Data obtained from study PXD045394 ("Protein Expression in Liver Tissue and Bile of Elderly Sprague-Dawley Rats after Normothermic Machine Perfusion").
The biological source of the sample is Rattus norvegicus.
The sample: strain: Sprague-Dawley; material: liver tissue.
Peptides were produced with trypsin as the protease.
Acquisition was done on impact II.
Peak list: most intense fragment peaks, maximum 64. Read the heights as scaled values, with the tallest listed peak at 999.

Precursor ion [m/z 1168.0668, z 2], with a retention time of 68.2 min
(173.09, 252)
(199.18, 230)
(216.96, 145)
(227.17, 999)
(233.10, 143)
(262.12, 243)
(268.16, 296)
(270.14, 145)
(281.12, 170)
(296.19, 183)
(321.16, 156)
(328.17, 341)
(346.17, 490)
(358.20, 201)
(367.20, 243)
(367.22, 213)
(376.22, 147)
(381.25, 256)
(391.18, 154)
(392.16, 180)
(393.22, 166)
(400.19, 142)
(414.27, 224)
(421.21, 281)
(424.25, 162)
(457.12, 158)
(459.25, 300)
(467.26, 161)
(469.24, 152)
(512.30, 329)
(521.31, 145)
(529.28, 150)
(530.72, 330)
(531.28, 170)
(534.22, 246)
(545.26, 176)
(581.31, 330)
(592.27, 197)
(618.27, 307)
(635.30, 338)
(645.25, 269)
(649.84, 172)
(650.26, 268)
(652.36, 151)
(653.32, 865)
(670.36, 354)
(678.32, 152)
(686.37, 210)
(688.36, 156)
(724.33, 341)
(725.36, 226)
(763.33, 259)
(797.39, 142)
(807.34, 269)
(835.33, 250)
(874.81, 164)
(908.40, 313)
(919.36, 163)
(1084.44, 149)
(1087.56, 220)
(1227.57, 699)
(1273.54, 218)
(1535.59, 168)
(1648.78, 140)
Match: IIMTASASGIYGNFGQANYSAAK, toss-up
Neutral mass: 2334.119 Da
Peak annotations: b2+ (227.17) | y4-H2O+ (358.20) | y4+ (376.22) | internal-SGIY (421.21) | b4+ (459.25) | y6-H2O+ (635.30) | y6+ (653.32) | b7-H2O+ (670.36) | b7+ (688.36) | y12+ (1227.57)